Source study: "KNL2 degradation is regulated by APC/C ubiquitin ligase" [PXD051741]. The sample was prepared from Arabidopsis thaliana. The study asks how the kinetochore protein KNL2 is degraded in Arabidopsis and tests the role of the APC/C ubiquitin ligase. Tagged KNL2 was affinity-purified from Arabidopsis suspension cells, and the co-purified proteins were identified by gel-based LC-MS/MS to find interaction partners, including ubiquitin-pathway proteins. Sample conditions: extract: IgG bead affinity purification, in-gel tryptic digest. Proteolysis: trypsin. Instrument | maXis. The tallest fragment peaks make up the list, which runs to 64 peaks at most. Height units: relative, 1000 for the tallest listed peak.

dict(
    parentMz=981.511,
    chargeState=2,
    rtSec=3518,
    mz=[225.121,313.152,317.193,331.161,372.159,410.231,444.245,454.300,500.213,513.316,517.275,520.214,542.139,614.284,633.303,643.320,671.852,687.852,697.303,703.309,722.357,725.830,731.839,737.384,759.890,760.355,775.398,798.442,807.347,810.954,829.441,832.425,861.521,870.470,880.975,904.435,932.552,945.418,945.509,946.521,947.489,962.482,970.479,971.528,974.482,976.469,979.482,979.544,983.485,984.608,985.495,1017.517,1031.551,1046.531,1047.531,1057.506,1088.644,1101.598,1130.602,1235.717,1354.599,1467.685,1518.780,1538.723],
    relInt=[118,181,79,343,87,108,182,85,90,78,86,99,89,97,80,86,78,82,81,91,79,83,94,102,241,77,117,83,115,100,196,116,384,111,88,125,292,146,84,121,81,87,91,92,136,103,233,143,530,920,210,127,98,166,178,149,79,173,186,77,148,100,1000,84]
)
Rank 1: TTQLPQYILESEIEAAR, 90%
Share of listed intensity explained: 27%
Bond coverage: 7 of 16
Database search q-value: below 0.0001
Fragment ions:
1518.780  y(13)
331.161  b(3)
759.890  y(13)++
1130.602  y(10)
444.245  b(4)
313.152  b(3)-H2O
1017.517  y(9)
904.435  y(8)
775.398  y(7)
832.425  b(7)
945.509  b(8)
317.193  y(3)